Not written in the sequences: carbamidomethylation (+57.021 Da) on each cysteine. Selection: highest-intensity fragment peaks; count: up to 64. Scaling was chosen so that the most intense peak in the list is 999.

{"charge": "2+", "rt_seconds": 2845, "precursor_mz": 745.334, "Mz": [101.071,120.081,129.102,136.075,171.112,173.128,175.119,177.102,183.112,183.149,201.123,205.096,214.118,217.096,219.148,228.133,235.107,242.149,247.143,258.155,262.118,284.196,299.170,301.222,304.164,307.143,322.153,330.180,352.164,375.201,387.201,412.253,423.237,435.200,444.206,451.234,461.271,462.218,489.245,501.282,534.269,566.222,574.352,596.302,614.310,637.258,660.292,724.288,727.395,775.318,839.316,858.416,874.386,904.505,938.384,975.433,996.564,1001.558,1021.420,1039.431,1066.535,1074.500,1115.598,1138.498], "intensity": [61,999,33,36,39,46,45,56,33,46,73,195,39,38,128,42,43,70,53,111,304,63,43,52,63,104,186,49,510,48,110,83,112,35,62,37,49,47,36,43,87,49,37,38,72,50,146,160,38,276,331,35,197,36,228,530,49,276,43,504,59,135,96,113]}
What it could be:
#1 FGFVTVDSAEDM[Oxidation]R, very high
Modifications: oxidation on M12 | Molecular formula: C64H96N16O23S | Monoisotopic mass: 1488.6555 Da | Intensity explained: 70% | Cleavages seen: 10 of 12 | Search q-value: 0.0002 | Observed mass: 1488.653 Da | Residues whose order the peaks leave open: F1-G2, E10-D11
Marked peaks: 120.081: imm F; 975.433: y9-CH4SO; 352.164: b3; 1039.431: y9; 839.316: y7; 775.318: y7-CH4SO; 938.384: y8; 874.386: y8-CH4SO; 205.096: b2; 322.153: y2; 724.288: y6; 660.292: y6-CH4SO; 1074.500: y10-CH4SO; 219.148: int FV-CO; 1138.498: y10; 423.237: a4; 258.155: y2-CH4SO; 534.269: b5-H2O; 201.123: int VT; 304.164: int GFV; 177.102: a2; 247.143: int FV; 637.258: y5; 566.222: y4; 173.128: int VT-CO; 175.119: y1; 1021.420: y9-H2O; 451.234: b4; 183.112: int VT-H2O

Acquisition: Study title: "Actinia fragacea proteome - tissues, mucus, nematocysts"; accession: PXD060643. The analysed material came from Actinia fragacea. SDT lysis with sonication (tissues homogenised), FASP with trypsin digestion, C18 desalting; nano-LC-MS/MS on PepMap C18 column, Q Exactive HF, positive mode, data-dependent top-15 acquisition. Experimental condition: extract: SDT buffer protein extract, trypsin digest. Digestion protease: trypsin. Acquisition was done on Q Exactive HF.